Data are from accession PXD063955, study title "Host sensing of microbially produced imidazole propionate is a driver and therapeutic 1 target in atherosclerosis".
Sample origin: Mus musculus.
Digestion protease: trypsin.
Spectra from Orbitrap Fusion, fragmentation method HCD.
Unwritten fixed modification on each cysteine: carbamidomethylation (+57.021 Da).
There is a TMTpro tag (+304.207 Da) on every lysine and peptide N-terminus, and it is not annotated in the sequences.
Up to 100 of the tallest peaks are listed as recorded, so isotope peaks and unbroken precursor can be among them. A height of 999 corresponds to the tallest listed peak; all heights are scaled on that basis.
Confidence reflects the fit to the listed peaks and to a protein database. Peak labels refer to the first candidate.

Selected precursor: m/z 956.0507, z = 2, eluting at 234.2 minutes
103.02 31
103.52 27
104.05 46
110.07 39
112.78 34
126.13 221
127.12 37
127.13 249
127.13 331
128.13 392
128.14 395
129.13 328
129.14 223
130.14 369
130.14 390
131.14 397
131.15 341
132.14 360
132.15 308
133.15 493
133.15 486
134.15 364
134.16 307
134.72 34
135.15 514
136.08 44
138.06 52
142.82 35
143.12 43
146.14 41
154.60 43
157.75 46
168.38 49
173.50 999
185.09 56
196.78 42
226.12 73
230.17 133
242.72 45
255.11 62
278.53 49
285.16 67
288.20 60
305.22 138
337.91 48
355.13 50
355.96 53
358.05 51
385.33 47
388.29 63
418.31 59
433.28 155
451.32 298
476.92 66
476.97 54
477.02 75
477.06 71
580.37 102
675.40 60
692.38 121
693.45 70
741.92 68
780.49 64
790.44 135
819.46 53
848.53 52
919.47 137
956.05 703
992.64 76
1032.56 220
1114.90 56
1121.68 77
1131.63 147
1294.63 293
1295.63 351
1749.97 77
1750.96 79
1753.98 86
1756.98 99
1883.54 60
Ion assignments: y1 at 451.32 | y2 at 580.37 | y3 at 693.45 | y4 at 780.49 | y6 at 992.64 | y7 at 1121.68 | b1 at 433.28 | b3 at 675.40 | b4 at 790.44 | b5 at 919.47 | b6 at 1032.56 | b7 at 1131.63 | p^2 at 956.05 | whole tag at 305.22 | reporter at 126.13 | reporter at 127.12 | reporter at 127.13 | reporter at 127.13 | reporter at 128.13 | reporter at 128.14 | reporter at 129.13 | reporter at 129.14 | reporter at 130.14 | reporter at 130.14 | reporter at 131.14 | reporter at 131.15 | reporter at 132.14 | reporter at 132.15 | reporter at 133.15 | reporter at 133.15 | reporter at 134.15 | reporter at 134.16 | reporter at 135.15
Top candidate: QLEDELVSLQ(deam)K [almost certain]
Elemental formula: C72[13C]14H145N15[15N]4O28 | Calculated monoisotopic mass: 1910.0858 Da | Precursor error: +0.6 ppm | Bonds covered: 9 of 10 | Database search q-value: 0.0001 | Protein match: Tropomyosin alpha-1 chain (Tpm1, P58771) | Position in protein: 38-48 | Protein's organism: Mus musculus | Order not fixed by the main ion series: L2-E3